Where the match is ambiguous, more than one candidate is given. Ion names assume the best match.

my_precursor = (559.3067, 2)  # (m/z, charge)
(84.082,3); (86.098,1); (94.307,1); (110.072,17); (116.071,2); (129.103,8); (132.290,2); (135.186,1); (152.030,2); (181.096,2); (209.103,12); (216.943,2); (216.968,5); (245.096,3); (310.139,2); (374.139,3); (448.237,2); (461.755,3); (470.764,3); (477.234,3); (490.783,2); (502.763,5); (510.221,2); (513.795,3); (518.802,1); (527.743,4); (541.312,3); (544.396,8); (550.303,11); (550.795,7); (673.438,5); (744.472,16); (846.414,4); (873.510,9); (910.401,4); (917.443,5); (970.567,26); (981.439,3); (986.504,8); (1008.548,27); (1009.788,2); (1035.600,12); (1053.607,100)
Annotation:
544.396	y_4
673.438	y_5 +E
744.472	y_6 +A
873.510	y_7 +E
970.567	y_8 +P
245.096	b_2 +M[Oxidation]P
374.139	b_3 +E
986.504	b_8
181.096	b_2-CH4SO
310.139	b_3-CH4SO
510.221	b_5-CH4SO
550.303	prec-H2O^2
550.795	prec-NH3^2
84.082	immonium K-NH3
86.098	immonium L/I
Hits:
1. M[Oxidation]PEAEKRKL - 99%
Mods: oxidation on M1
Elemental formula: C47H84N14O15S
Bond coverage: 6 of 8
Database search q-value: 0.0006
Source protein: Peroxisome proliferator-activated receptor delta (PPARD, Q03181)
Protein's organism: Homo sapiens

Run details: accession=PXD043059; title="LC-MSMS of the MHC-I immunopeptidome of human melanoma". The sample under study is from Homo sapiens. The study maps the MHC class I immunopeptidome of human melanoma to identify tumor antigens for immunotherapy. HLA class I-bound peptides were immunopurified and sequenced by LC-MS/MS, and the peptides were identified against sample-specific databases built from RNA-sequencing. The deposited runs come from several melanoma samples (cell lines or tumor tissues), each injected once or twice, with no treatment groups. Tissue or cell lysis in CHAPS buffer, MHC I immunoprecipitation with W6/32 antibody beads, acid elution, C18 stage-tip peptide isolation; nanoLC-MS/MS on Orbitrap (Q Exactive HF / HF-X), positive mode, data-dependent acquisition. Sample details: extract: MHC class I immunoprecipitated peptides. Note that the peptides were measured with no protease digestion.